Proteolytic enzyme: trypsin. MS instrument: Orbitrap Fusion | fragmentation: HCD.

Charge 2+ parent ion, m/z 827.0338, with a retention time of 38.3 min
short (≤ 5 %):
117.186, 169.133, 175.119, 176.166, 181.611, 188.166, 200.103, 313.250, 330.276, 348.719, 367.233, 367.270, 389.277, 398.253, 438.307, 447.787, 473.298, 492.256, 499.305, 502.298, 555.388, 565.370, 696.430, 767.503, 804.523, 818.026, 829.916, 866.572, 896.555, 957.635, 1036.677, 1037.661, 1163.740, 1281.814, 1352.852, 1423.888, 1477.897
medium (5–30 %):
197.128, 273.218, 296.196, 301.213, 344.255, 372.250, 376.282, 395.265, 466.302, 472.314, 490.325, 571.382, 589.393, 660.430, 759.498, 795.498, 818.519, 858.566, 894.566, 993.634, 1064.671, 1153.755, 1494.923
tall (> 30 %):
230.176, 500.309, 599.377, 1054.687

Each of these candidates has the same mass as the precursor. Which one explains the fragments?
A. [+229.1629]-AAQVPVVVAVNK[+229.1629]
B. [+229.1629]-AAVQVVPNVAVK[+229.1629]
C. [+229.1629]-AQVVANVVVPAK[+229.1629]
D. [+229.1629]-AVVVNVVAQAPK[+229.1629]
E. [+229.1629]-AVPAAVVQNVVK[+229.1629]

Answer: A, [+229.1629]-AAQVPVVVAVNK[+229.1629].

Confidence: firm, 99%
Labelled peaks:
mz,ion
376.282,y1
490.325,y2
589.393,y3
660.430,y4
759.498,y5
858.566,y6
957.635,y7
1054.687,y8
1153.755,y9
1281.814,y10
1352.852,y11
301.213,b1
372.250,b2
500.309,b3
599.377,b4
696.430,b5
795.498,b6
894.566,b7
993.634,b8
1064.671,b9
1163.740,b10
473.298,y2-NH3
571.382,y3-H2O
1037.661,y8-NH3
273.218,a1
344.255,a2
472.314,a3
767.503,a6
866.572,a7
1036.677,a9
818.026,precursor-H2O^2
818.519,precursor-NH3^2
169.133,int(VP-CO)
197.128,int(VP)
200.103,int(AQ)
296.196,int(VPV)
395.265,int(VPVV)
466.302,int(PVVVA)
565.370,int(PVVVAV)